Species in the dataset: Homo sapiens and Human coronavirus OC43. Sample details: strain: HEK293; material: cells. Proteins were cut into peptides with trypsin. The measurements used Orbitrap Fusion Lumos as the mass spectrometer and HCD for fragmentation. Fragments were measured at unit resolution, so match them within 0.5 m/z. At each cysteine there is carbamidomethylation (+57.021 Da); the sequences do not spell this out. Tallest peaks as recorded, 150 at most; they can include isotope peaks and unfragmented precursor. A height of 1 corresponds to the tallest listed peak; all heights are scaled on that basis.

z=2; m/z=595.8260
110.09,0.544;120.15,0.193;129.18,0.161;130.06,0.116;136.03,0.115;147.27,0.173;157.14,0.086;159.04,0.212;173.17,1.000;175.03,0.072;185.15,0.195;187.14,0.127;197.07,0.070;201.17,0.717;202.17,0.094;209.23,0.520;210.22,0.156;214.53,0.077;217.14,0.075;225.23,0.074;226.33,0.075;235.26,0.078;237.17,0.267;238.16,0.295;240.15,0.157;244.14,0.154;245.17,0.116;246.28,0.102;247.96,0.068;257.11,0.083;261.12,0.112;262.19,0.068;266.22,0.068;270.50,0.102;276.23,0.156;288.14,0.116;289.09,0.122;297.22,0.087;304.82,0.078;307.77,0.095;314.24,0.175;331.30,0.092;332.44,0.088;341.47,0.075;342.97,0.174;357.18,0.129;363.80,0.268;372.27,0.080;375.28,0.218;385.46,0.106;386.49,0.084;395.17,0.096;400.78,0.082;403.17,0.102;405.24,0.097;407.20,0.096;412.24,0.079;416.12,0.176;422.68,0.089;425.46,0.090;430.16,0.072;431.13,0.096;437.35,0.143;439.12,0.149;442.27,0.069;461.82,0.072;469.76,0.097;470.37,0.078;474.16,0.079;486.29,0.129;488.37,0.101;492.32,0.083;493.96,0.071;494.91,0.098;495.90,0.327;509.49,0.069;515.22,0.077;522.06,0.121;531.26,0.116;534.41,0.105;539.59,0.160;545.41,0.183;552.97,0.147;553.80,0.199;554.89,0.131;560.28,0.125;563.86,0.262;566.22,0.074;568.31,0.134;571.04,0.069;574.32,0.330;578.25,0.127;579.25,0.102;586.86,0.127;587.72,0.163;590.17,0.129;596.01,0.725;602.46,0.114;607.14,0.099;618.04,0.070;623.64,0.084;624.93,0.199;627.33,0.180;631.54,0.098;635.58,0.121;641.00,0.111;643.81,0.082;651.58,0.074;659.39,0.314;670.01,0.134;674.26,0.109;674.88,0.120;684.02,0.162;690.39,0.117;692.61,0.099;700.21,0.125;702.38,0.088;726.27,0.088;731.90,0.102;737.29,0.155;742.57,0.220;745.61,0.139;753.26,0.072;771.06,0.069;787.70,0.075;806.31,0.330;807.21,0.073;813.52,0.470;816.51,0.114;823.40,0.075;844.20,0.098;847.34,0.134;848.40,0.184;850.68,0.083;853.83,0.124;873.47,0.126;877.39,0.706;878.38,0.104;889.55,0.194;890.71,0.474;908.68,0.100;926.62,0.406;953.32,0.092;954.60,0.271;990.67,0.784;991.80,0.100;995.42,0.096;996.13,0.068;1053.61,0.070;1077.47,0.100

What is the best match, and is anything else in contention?
TVIAM[+15.9949]NGIEVK
Reliability: 99%
Competing matches: none

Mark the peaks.
173.17 = a2, 990.67 = y9, 201.17 = b2, 877.39 = y8, 806.31 = y7, 495.90 = y9^2, 659.39 = y6, 375.28 = y3, 545.41 = y5, 314.24 = b3, 147.27 = y1, 357.18 = a4 or y3-H2O, 586.86 = prec-H2O^2, 816.51 = b8, 385.46 = b4, 878.38 = y8 iso1, 488.37 = y4, 991.80 = y9 iso1, 470.37 = y4-H2O, 807.21 = y7 iso1

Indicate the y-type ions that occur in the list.
y1, y3, y4, y5, y6, y7, y8 and y9.